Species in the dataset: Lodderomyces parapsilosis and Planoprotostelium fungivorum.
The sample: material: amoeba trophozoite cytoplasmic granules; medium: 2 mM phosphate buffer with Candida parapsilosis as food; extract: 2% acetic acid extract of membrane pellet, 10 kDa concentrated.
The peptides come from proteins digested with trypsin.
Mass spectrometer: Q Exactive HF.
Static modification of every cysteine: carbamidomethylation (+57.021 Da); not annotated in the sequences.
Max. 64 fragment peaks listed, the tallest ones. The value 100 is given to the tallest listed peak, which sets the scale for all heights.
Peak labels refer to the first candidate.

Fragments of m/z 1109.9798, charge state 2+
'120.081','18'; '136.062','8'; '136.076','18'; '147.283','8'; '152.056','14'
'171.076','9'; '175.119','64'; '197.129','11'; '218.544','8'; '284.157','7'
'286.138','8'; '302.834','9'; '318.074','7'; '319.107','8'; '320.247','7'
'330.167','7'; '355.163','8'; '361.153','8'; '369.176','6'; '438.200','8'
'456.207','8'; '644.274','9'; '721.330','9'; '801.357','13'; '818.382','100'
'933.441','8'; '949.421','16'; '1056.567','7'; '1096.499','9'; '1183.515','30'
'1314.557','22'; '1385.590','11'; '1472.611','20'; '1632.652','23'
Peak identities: y7 (818.382), y1 (175.119), y10 (1183.515), y14 (1632.652), y11 (1314.557), y13 (1472.611), F immonium (120.081), y8 (949.421), y7-NH3 (801.357), y12 (1385.590), y6 (721.330), y9 (1096.499), b3 (286.138), int. SLC (361.153), b5-H2O (456.207), int. CSA (319.107), int. DIT (330.167), b4-H2O (369.176)
Best candidate: GDITSLCSAMSFMPGCTLDR (0.99)
Formula: C90H147N25O32S4 | Calculated mass: 2217.9527 Da | Precursor mass error: -3.4 ppm | Matched intensity: 72% | Bond coverage: 11 of 19 | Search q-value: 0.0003 | Protein: Ankyrin repeat-containing protein (PROFUN_00107, A0A2P6P0N2) | Protein positions: 42-61 | Organism: Planoprotostelium fungivorum | Measured neutral mass: 2217.945 Da